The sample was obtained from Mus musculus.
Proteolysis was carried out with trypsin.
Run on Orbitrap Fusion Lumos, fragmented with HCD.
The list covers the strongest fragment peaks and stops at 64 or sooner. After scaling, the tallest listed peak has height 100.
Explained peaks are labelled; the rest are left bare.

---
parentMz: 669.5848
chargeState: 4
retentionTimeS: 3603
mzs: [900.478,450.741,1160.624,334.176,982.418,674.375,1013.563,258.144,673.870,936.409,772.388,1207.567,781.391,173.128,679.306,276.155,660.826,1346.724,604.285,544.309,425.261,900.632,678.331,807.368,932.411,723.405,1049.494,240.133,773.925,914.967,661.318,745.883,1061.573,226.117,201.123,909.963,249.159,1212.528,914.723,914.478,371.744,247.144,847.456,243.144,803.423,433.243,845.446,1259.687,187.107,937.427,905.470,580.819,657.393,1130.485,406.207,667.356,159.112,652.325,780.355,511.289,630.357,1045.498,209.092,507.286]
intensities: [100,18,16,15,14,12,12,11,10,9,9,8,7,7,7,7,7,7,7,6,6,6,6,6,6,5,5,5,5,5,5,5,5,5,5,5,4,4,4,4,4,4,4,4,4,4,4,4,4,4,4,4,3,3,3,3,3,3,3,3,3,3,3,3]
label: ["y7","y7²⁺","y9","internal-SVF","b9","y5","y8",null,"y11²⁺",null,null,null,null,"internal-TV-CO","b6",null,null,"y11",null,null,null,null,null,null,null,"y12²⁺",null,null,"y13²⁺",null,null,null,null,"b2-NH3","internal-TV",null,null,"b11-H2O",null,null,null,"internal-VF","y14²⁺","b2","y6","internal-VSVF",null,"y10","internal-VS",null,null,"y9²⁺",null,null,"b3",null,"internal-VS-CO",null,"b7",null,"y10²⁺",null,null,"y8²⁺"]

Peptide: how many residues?
23 residues.

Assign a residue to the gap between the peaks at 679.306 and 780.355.
It works out to 101.049, which fits threonine (T) (residue mass 101.048).

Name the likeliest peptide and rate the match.
* NKYGSETSDFTVSVFIPEEELRK (firm)

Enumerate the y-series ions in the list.
y5, y6, y7, y8, y9, y10, y11, y12, y13 and y14.

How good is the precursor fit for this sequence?
Theoretical m/z = 669.5854, thus error = -0.9 ppm.

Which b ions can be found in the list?
b2, b3, b6, b7 and b9.